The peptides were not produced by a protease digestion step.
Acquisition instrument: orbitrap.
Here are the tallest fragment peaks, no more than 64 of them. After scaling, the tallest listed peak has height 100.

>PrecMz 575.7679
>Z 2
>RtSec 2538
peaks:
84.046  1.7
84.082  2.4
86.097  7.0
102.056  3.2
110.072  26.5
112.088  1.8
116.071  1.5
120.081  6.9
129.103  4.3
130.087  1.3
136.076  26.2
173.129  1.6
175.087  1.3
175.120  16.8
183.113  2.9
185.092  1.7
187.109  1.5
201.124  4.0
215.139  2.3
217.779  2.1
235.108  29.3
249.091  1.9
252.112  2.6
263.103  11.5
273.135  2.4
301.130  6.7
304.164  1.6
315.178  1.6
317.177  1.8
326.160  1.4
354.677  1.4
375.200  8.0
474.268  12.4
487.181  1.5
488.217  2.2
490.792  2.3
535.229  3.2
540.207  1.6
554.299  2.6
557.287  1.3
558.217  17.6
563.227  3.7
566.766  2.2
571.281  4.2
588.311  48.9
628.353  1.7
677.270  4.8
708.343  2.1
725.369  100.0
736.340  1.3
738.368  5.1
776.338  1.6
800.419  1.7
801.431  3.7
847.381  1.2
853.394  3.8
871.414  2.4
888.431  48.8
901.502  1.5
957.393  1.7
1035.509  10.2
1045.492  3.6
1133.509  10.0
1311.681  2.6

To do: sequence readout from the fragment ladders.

With a charge of 2+, the precursor at m/z 575.7679 amounts to 1149.521 Da as a neutral molecule.

The y series is read from the C-terminus and starts from water plus a proton (19.018):
y1 175.120: +156.102 = R
y2 304.164: +129.044 = E
y3 375.200: +71.036 = A
y4 474.268: +99.068 = V
y5 588.311: +114.043 = N
y6 725.369: +137.058 = H
y7 888.431: +163.062 = Y
y8 1035.509: +147.078 = F
From the final y ion to the whole peptide (MH+): 115.02 = D

In the b series, reading runs from the N-terminus and begins at a proton (1.007):
b2 263.103: +262.096 = tentatively D + F, or M + M, order unknown
b4 563.227: +300.124 = tentatively H + Y, or N + W, order unknown
b5 677.270: +114.043 = N
b6 776.338: +99.068 = V
b7 847.381: +71.043 = A
Subtract the last b ion from the whole peptide (MH+, less water): 285.14 = tentatively E + R, or V + W, order unknown

The peptide matched here is DFYHNVAER; its mass is calculated as 1149.520 Da.

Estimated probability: 99%
What each peak is: 725.37 is y6, 588.31 is y5, 888.43 is y7, 235.11 is a2, 110.07 is imm H, 136.08 is imm Y, 175.12 is y1, 474.27 is y4, 263.10 is b2, 1035.51 is y8, 375.20 is y3, 120.08 is imm F, 301.13 is YH internal, 677.27 is b5, 571.28 is y5-17, 563.23 is b4, 535.23 is a4, 102.06 is imm E, 252.11 is HN internal, 871.41 is y7-17, 273.14 is YH-28 internal, 566.77 is prec-18^2, 708.34 is y6-17, 112.09 is imm R-17, 84.05 is imm E-18, 776.34 is b6, 304.16 is y2, 354.68 is y6-17^2, 847.38 is b7